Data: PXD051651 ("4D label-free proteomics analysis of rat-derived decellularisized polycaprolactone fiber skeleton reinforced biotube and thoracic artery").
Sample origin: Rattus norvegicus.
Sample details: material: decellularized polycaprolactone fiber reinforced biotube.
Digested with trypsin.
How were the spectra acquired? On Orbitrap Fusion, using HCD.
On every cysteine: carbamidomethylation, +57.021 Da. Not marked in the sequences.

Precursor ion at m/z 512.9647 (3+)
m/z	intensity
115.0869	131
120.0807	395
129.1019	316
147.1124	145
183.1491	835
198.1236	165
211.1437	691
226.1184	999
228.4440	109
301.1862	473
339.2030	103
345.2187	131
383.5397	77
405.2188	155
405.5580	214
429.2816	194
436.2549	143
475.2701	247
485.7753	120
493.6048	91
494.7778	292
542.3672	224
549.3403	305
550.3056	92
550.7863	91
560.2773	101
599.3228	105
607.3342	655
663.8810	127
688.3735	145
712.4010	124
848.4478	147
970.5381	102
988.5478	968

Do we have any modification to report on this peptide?
No modifications to list.

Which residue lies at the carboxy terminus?
It is lysine (K).

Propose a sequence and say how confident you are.
1. IPLPQPSDFLKPGK, 99%

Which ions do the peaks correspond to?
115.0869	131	unassigned
120.0807	395	F immonium
129.1019	316	y1-H2O
147.1124	145	y1
183.1491	835	a2
198.1236	165	PQ-CO internal
211.1437	691	b2
226.1184	999	PQ internal
228.4440	109	unassigned
301.1862	473	y3
339.2030	103	LPQ internal
345.2187	131	y6 2+
383.5397	77	unassigned
405.2188	155	unassigned
405.5580	214	unassigned
429.2816	194	y4
436.2549	143	PLPQ internal
475.2701	247	y13 3+
485.7753	120	y9-H2O 2+
493.6048	91	unassigned
494.7778	292	y9 2+
542.3672	224	y5
549.3403	305	b5
550.3056	92	unassigned
550.7863	91	unassigned
560.2773	101	unassigned
599.3228	105	unassigned
607.3342	655	y11 2+
663.8810	127	y12 2+
688.3735	145	unassigned
712.4010	124	y13 2+
848.4478	147	b8
970.5381	102	y9-H2O
988.5478	968	y9